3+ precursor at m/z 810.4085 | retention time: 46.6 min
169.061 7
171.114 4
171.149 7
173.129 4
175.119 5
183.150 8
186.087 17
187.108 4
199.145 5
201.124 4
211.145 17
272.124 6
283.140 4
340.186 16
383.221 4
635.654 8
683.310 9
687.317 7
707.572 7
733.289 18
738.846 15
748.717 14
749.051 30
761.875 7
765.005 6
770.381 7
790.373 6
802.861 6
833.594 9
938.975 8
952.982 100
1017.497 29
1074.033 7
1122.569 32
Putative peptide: GQPLEPK(+58.01)VYTMGPPREELSSR (unlikely, 35%); or something else (likely, 65%)
Measured neutral mass: 2428.204 Da
Labelled peaks: {"169.06": "b2-NH3", "173.13": "LS-CO internal", "175.12": "y1", "183.15": "PL-CO internal", "186.09": "b2", "201.12": "LS internal", "211.15": "PL internal", "283.14": "b3", "340.19": "PLE internal", "748.72": "y19+++", "749.05": "y19+++ isotope", "761.88": "y13++", "952.98": "y16++", "1017.50": "y17++", "1074.03": "y18++", "1122.57": "y19++"}

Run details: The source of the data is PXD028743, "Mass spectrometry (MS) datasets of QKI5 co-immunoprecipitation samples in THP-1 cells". Taxon: Homo sapiens. The sample: strain: THP-1; material: nuclear lysate; treatment: anti-QKI5 immunoprecipitation. Peptides were produced with trypsin as the protease. Instrument: Q Exactive; fragmentation: HCD.